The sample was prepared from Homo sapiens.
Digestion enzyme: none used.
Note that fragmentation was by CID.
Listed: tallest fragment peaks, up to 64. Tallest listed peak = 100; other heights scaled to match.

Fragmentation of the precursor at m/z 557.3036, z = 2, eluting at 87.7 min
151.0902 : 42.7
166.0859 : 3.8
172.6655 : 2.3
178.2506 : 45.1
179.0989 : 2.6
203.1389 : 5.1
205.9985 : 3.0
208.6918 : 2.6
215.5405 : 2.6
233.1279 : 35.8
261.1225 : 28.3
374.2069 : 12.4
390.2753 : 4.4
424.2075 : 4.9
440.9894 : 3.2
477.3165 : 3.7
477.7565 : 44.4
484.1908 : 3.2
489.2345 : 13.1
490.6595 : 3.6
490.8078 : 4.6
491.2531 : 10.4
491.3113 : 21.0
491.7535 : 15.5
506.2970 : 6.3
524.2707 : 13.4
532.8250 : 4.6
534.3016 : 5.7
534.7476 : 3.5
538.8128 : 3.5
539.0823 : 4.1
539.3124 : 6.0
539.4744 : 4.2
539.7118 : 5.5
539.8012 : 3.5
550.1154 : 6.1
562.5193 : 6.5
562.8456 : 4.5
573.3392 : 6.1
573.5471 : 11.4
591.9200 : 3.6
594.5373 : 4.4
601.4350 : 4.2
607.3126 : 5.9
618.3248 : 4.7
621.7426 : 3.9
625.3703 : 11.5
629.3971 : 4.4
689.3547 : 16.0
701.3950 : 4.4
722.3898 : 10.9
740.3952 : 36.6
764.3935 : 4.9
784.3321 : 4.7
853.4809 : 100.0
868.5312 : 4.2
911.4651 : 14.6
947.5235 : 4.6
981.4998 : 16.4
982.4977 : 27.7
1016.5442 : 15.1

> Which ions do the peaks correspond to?
y2+ = 203.14, a2+ = 233.13, b2+ = 261.12, b3+ = 374.21, b4+ = 489.23, b8++ = 491.75, y5+ = 625.37, y6-H2O+ = 722.39, y6+ = 740.40, b6+ = 764.39, y7+ = 853.48, b7+ = 911.47, b8+ = 982.50, y8+ = 1016.54

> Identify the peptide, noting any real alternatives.
PYLDKFFAL
Chance of being right: 0.99

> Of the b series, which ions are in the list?
b2, b3, b4, b6, b7 and b8.

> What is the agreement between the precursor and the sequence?
Using the theoretical m/z of 557.3026, one obtains an error of +1.8 ppm.

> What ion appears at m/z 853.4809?
It is y7+ at m/z 853.4809: the last 7 residues (LDKFFAL), charge 1+.